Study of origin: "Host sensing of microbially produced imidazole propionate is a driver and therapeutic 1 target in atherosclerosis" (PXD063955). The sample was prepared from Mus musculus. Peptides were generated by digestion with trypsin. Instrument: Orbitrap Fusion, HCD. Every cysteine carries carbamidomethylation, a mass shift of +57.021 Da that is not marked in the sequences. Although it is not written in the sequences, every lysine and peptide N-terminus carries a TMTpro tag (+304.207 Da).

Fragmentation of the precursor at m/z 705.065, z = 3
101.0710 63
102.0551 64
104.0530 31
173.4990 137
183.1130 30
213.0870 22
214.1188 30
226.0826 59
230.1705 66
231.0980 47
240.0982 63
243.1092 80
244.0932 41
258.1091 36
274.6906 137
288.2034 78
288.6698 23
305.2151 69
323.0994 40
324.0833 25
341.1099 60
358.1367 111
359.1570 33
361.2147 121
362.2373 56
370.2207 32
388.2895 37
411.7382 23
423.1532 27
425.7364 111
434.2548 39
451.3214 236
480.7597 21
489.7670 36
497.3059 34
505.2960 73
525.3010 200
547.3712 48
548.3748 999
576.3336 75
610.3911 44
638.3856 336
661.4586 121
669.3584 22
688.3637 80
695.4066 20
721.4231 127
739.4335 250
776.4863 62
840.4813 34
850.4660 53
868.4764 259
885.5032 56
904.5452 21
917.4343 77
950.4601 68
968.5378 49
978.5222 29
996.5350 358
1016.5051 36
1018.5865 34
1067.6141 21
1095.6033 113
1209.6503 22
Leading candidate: GYLTEQVNQDLPK
How sure: high
Modifications: only the fixed ones; Calculated mass: 2112.1712 Da; Bond coverage: 12 of 12; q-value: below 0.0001
Fragment assignments: 101.0710 (immonium Q) | 102.0551 (immonium E) | 213.0870 (int(TE-H2O)) | 214.1188 (int(VN)) | 231.0980 (int(TE)) | 240.0982 (int(EQ-H2O)) | 243.1092 (int(NQ)) | 244.0932 (int(QD)) | 258.1091 (int(EQ)) | 274.6906 (y2++) | 305.2151 (tag ion) | 358.1367 (int(NQD)) | 359.1570 (int(TEQ)) | 362.2373 (b1) | 451.3214 (y1) | 497.3059 (a2) | 525.3010 (b2) | 548.3748 (y2) | 610.3911 (a3) | 638.3856 (b3) | 661.4586 (y3) | 721.4231 (b4-H2O) | 739.4335 (b4) | 776.4863 (y4) | 840.4813 (a5) | 850.4660 (b5-H2O) | 868.4764 (b5) | 904.5452 (y5) | 968.5378 (a6) | 978.5222 (b6-H2O) | 996.5350 (b6) | 1018.5865 (y6) | 1067.6141 (a7) | 1095.6033 (b7) | 1209.6503 (b8)